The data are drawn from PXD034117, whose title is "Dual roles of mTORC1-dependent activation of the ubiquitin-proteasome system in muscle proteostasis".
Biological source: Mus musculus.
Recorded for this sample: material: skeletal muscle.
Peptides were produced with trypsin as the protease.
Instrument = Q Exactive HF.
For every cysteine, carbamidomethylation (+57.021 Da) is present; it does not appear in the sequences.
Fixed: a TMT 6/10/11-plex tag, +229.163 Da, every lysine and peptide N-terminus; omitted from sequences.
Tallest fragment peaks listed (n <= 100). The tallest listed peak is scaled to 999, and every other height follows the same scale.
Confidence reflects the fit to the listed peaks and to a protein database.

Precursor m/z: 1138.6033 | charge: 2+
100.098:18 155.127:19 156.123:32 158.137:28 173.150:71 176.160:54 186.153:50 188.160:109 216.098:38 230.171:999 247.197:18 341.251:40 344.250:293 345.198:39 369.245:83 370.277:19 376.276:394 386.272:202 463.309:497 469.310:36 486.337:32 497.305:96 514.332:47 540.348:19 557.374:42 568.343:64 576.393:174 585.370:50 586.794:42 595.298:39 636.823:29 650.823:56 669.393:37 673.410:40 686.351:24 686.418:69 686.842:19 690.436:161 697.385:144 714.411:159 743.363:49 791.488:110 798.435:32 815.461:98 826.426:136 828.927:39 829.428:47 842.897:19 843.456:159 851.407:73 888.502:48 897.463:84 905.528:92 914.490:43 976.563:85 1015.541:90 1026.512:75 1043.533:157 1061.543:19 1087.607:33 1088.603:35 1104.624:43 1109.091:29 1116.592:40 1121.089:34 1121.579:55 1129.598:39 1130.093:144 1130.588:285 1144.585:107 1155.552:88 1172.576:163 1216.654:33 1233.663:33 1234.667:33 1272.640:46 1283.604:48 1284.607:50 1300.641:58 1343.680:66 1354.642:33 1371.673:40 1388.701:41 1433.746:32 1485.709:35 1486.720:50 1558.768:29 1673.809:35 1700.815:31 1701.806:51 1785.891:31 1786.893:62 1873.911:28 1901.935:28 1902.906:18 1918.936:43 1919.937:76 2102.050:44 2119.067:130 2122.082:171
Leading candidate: RQAEEAEEQANTNLSK
How sure: almost certain, 99%
Runners-up: none found
PTMs: only the fixed ones | Formula: C88[13C]8H160N26[15N]2O35 | Error: +4.9 ppm | Bonds covered: 15 of 15 | Measured neutral mass: 2275.192 Da
Ion assignments: [(376.276, "y1 +K"), (463.309, "y2 +S"), (576.393, "y3 +L"), (690.436, "y4 +N"), (791.488, "y5 +T"), (905.528, "y6 +N"), (976.563, "y7 +A"), (1104.624, "y8 +Q"), (1233.663, "y9 +E"), (1433.746, "y11 +AE"), (386.272, "b1 +R"), (514.332, "b2 +Q"), (585.370, "b3 +A"), (714.411, "b4 +E"), (843.456, "b5 +E"), (914.490, "b6 +A"), (1043.533, "b7 +E"), (1172.576, "b8 +E"), (586.794, "b8^2+"), (1300.641, "b9 +Q"), (650.823, "b9^2+"), (1371.673, "b10 +A"), (1485.709, "b11 +N"), (743.363, "b11^2+"), (1700.815, "b13 +TN"), (673.410, "y4-NH3"), (888.502, "y6-NH3"), (1087.607, "y8-NH3"), (1673.809, "y13-H2O"), (1873.911, "y15-NH3"), (497.305, "b2-NH3"), (568.343, "b3-NH3"), (697.385, "b4-NH3"), (826.426, "b5-NH3"), (897.463, "b6-NH3"), (1026.512, "b7-NH3"), (1155.552, "b8-NH3"), (1283.604, "b9-NH3"), (1354.642, "b10-NH3"), (486.337, "a2"), (557.374, "a3"), (686.418, "a4"), (815.461, "a5"), (1015.541, "a7"), (1144.585, "a8"), (1272.640, "a9"), (1343.680, "a10"), (1129.598, "p-H2O^2+"), (1130.093, "p-NH3^2+"), (216.098, "int NT"), (230.171, "cleaved tag"), (1088.603, "y8-NH3 iso1"), (1130.588, "p-NH3^2+ iso1"), (1234.667, "y9 iso1"), (1284.607, "b9-NH3 iso1"), (1486.720, "b11 iso1"), (1701.806, "b13 iso1")]